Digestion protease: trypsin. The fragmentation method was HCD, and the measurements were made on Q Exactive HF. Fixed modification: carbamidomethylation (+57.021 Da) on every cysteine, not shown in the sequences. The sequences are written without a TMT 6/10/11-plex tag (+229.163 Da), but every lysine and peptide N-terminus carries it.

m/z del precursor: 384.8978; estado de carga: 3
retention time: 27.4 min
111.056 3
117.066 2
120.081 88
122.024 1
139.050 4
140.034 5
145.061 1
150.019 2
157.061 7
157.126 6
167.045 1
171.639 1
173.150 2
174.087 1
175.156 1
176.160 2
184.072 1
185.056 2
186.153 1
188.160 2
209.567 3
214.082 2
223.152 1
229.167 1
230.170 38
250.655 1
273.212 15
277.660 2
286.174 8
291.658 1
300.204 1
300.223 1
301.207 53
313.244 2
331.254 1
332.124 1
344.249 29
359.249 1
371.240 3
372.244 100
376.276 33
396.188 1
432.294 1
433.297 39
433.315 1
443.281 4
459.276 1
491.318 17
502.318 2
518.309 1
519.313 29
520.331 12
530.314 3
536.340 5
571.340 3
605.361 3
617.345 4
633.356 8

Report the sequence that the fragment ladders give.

The precursor ion at m/z 384.8978 carries charge 3+, so its neutral mass is 1151.672 Da.

The y series goes from the C-terminus, and its starting value is water plus a proton (19.018):
y1 376.276: +357.258 = K(+229.16)
y2 433.297: +57.021 = G
y3 520.331: +87.034 = S
Beyond the last y ion, up to the whole peptide (MH+): 632.35 = an unassigned stretch

b series read N-terminus first; origin at a proton (1.007):
b1 301.207: +300.200 = A with the terminal +229.16
b2 372.244: +71.037 = A
b3 519.313: +147.069 = F
b4 633.356: +114.043 = N
Subtracting water and the last b ion from MH+: 501.31 = an unassigned stretch

The peptide matched here is AAFNSGK; its mass is calculated as 1151.670 Da.

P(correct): 0.99
Annotation:
internal SG-28 117.066
imm F 120.081
internal SG 145.061
intact tag 230.170
a1 273.212
b1 301.207
a2 344.249
y1-17 359.249
b2 372.244
y1 376.276
y2 433.297
a3 491.318
y3-18 502.318
b3 519.313
y3 520.331
a4 605.361
y4-17 617.345
b4 633.356